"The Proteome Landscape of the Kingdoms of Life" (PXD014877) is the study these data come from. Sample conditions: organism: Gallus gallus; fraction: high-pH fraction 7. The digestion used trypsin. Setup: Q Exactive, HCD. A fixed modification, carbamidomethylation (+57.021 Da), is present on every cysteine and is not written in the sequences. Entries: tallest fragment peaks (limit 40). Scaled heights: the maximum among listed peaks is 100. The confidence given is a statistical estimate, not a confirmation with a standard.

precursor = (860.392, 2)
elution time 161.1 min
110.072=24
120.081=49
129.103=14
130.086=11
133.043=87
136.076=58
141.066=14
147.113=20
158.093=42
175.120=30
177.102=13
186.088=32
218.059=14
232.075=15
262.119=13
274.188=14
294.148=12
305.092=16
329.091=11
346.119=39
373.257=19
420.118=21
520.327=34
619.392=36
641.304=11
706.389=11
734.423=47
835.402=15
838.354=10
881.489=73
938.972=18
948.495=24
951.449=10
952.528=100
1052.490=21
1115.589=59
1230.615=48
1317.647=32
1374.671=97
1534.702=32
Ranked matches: {"NACGSDYAFDVFVVR": "99%"}
PTMs: only the fixed ones
Chemical formula: C76H110N20O24S
Matched intensity: 81%
Organism: Gallus gallus
Measured neutral mass: 1718.769 Da
Assignments: 120.081 F immonium, 133.043 C(cam) immonium, 136.076 Y immonium, 158.093 a2, 175.120 y1, 186.088 b2, 218.059 int CG, 232.075 int AC, 274.188 y2, 305.092 int CGS, 329.091 b3-NH3, 346.119 b3, 373.257 y3, 420.118 int CGSD, 520.327 y4, 619.392 y5, 734.423 y6, 881.489 y7, 952.528 y8, 1115.589 y9, 1230.615 y10, 1317.647 y11, 1374.671 y12, 1534.702 y13